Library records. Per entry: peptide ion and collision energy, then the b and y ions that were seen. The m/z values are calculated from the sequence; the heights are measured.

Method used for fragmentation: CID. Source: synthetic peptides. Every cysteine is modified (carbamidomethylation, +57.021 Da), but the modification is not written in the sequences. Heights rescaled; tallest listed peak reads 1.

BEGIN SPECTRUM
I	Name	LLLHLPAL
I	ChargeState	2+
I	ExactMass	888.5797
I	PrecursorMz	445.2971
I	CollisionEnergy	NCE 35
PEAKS
132.102  0.12 y1
203.139  0.10 y2
227.175  0.26 b2
300.192  0.28 y3
332.213  0.07 y6(2+)
340.259  0.03 b3
344.231  0.04 b6(2+)
379.750  0.50 b7(2+)
388.755  0.34 y7(2+)
413.276  0.19 y4
477.318  0.09 b4
550.335  0.05 y5
590.402  0.40 b5
663.419  0.85 y6
687.455  0.10 b6
758.492  1.00 b7
776.503  0.08 y7
END SPECTRUM

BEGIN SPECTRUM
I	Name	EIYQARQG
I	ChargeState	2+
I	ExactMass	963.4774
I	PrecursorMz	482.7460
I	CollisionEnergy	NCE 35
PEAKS
204.098  0.06 y2
216.122  0.03 y4(2+)
243.134  0.50 b2
360.199  0.18 y3
361.683  0.38 y6(2+)
381.201  0.03 b6(2+)
406.197  0.10 b3
431.236  0.39 y4
445.230  0.23 b7(2+)
534.256  0.07 b4
559.295  0.25 y5
605.293  0.07 b5
722.358  1.00 y6
761.394  0.21 b6
END SPECTRUM

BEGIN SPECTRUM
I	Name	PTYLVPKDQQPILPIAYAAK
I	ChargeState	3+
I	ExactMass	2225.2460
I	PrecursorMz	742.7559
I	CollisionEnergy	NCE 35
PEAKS
362.171  0.07 b3
367.216  0.02 y7(2+)
423.758  0.02 y8(2+)
452.250  0.01 y4
457.753  0.02 b8(2+)
475.255  0.18 b4
523.287  0.01 y5
528.826  0.23 y10(2+)
574.324  0.38 b5
585.811  0.10 b10(2+)
634.338  0.03 b11(2+)
636.372  0.01 y6
656.885  0.03 y12(2+)
671.376  0.03 b6
690.880  0.04 b12(2+)
714.398  0.08 y13(2+)
733.424  0.41 y7
778.446  0.03 y14(2+)
799.471  0.02 b7
826.972  1.00 y15(2+)
846.508  0.16 y8
876.506  0.32 y16(2+)
914.498  0.03 b8
933.048  0.24 y17(2+)
959.592  0.04 y9
969.540  0.01 b17(2+)
1014.580  0.52 y18(2+)
1040.578  0.02 b19(2+)
1042.557  0.03 b9
1056.645  0.38 y10
1065.104  0.11 y19(2+)
1170.615  0.14 b10
1184.704  0.01 y11
END SPECTRUM

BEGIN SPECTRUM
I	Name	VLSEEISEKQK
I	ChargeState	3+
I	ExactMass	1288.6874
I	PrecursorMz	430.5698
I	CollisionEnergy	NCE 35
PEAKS
213.160  0.13 b2
366.716  0.03 y6(2+)
495.759  0.02 y8(2+)
539.275  1.00 y9(2+)
595.817  0.13 y10(2+)
END SPECTRUM

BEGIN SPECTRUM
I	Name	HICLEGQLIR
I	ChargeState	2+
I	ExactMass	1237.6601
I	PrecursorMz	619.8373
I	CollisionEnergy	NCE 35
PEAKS
251.150  0.25 b2
288.203  0.02 y2
401.287  0.02 y3
411.181  0.03 b3
419.697  0.01 b7(2+)
494.766  0.01 y8(2+)
524.265  0.05 b4
529.346  0.02 y4
532.781  0.01 b9(2+)
551.308  0.05 y9(2+)
586.367  0.15 y5
653.308  0.08 b5
710.329  0.02 b6
715.410  0.11 y6
828.494  0.17 y7
838.388  0.03 b7
951.472  0.03 b8
988.524  1.00 y8
1064.556  0.06 b9
1101.609  0.12 y9
END SPECTRUM

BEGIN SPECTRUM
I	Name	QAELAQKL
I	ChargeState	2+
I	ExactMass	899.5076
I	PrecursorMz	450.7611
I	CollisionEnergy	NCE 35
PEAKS
132.102  0.01 y1
200.103  0.08 b2
260.197  0.10 y2
329.146  0.01 b3
385.214  0.09 b7(2+)
386.732  0.01 y7(2+)
388.255  0.08 y3
442.230  1.00 b4
459.293  0.10 y4
513.267  0.02 b5
572.377  0.03 y5
641.325  0.06 b6
701.419  0.20 y6
769.420  0.04 b7
END SPECTRUM

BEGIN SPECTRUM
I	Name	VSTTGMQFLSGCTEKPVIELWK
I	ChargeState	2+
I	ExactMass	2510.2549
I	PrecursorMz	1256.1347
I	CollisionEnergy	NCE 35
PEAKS
389.203  0.01 b4
446.276  0.15 y3
575.319  0.19 y4
577.265  0.04 b6
688.403  0.20 y5
701.874  0.03 y11(2+)
705.324  0.03 b7
730.384  0.02 y12(2+)
773.900  0.03 y13(2+)
787.471  0.06 y6
814.376  0.02 b15(2+)
830.442  0.11 y14(2+)
852.392  0.09 b8
862.903  0.02 b16(2+)
884.524  1.00 y7
903.977  0.07 y15(2+)
912.437  0.07 b17(2+)
965.476  0.11 b9
968.006  0.10 y16(2+)
968.979  0.06 b18(2+)
1012.619  0.44 y8
1033.500  0.15 b19(2+)
1052.508  0.10 b10
1062.037  0.28 y18(2+)
1090.042  0.09 b20(2+)
1109.530  0.04 b11
1112.561  0.30 y19(2+)
1141.662  0.15 y9
1163.084  0.22 y20(2+)
1183.082  0.06 b21(2+)
1206.601  0.07 y21(2+)
1242.709  0.19 y10
1269.560  0.07 b12
1370.608  0.04 b13
1402.740  0.23 y11
1459.761  0.68 y12
1499.651  0.16 b14
1546.793  0.83 y13
1627.745  0.17 b15
1659.877  0.41 y14
1806.946  0.28 y15
1823.867  0.08 b17
1935.004  0.08 y16
1936.951  0.18 b18
END SPECTRUM